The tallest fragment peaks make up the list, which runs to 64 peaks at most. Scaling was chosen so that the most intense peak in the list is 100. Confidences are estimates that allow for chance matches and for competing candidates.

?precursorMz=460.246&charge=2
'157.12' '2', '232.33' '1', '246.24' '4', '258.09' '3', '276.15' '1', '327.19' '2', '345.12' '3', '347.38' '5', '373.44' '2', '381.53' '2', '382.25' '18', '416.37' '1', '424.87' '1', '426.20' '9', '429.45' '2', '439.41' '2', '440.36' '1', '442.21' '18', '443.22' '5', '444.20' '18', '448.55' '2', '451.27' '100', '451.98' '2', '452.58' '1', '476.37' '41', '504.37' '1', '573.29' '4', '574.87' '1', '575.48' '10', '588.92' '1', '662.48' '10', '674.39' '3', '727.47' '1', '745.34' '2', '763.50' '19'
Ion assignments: 246.24: y2, 347.38: y3, 476.37: y4, 575.48: y5, 662.48: y6, 763.50: y7, 382.25: y7²⁺, 258.09: b3, 345.12: b4, 444.20: b5, 573.29: b6, 674.39: b7, 327.19: b4-H2O, 426.20: b5-H2O, 451.27: precursor-H2O²⁺
Top hit: GVTSVETAR
Estimated probability: 0.99
Modified residues: none | Chemical formula: C37H66N12O15 | Theoretical neutral mass: 918.4771 Da | Explained intensity: 83% | Bonds covered: 6 of 8 | Neutral mass: 918.477 Da | Order taken from the database: G1-V2, A8-R9

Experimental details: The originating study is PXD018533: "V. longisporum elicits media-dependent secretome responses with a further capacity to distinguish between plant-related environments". Biological source: Verticillium longisporum. Experimental condition: strain: Vl43; material: culture supernatant (exoproteome); medium: simulated xylem medium; time: 4 days in test medium after 4 days pre-culture. The protease used was trypsin. Instrument and fragmentation method: LTQ Orbitrap Velos, CID. Fragments were measured at unit resolution, so match them within 0.5 m/z.